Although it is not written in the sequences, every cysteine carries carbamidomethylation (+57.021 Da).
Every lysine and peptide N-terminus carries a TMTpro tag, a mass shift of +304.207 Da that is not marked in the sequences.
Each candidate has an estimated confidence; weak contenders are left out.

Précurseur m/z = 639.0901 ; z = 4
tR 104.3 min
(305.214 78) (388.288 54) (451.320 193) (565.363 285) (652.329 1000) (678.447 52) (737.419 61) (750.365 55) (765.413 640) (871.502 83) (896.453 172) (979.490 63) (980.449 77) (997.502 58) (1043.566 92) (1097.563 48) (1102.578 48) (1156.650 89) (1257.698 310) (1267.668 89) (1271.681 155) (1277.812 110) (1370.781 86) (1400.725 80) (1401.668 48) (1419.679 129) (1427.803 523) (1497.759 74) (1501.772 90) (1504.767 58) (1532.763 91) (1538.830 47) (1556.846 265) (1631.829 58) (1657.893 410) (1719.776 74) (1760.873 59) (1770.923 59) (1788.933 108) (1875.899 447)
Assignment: MTDIMTEGITIVEDINK plus a sodium ion in place of a proton (+21.982 Da), site not determined
How sure: 0.90
Next best: none
Protein match: Syntaxin-binding protein 1 (Stxbp1, P61765)
Ions assigned: 451.320: y1, 565.363: y2, 678.447: y3, 1043.566: y6, 1156.650: y7, 1257.698: y8, 1370.781: y9, 1427.803: y10, 1556.846: y11, 1657.893: y12, 1788.933: y13, 652.329: b3, 765.413: b4, 896.453: b5, 997.502: b6, 1760.873: b13, 1875.899: b14, 1538.830: y11-H2O, 1770.923: y13-H2O, 979.490: b6-H2O, 737.419: a4, 305.214: tag ion

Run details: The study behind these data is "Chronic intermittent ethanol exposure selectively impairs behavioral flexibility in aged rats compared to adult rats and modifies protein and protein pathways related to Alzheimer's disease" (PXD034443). The sample material stems from Rattus norvegicus. Recorded for this sample: material: hippocampus; time: young adult (8 weeks old at start); tmt mix: ethanol gavage and water gavage rats; fraction: 24. Proteins were subjected to digestion with trypsin. Measured on Q Exactive HF.